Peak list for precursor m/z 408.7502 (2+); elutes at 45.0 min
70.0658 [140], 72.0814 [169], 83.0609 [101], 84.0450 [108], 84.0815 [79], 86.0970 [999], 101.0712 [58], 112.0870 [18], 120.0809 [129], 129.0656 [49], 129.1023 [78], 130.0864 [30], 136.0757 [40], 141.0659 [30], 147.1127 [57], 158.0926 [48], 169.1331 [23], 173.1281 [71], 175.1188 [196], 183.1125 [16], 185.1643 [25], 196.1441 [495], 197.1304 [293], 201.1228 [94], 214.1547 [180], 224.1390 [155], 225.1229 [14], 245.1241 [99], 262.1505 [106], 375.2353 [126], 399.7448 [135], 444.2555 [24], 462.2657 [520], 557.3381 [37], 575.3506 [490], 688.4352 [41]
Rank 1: QLLSLSR
Confidence: 0.99
PTMs: none; Molecular formula: C35H65N11O11; Monoisotopic mass: 815.4865 Da; Error: -0.8 ppm; Matched intensity: 67%; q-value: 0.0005; Observed mass: 815.486 Da; Order not fixed by the main ion series: none
Peak identities: 86.0970 -> immonium L/I, 462.2657 -> y4, 575.3506 -> y5, 175.1188 -> y1, 214.1547 -> a2, 224.1390 -> b2-18, 399.7448 -> prec-18^2, 375.2353 -> y3, 84.0450 -> immonium Q-17, 262.1505 -> y2, 245.1241 -> y2-17, 201.1228 -> internal-LS, 173.1281 -> internal-LS-28, 101.0712 -> a1, 158.0926 -> y1-17, 688.4352 -> y6, 557.3381 -> y5-18, 444.2555 -> y4-18, 112.0870 -> immonium R-17, 183.1125 -> internal-LS-18, 225.1229 -> b2-17

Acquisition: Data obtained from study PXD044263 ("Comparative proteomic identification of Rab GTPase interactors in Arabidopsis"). The origin of the sample is Arabidopsis thaliana. Recorded for this sample: strain: Col-0; material: roots; treatment: naphthyl acetic acid; dose: 5 µM; time: 3 days after treatment (17 days growth); medium: 0.3x Murashige and Skoog, 1% sucrose, liquid; extract: anti-GFP co-immunoprecipitation of crosslinked microsomes. Digestion enzyme: trypsin. Recorded on Q Exactive.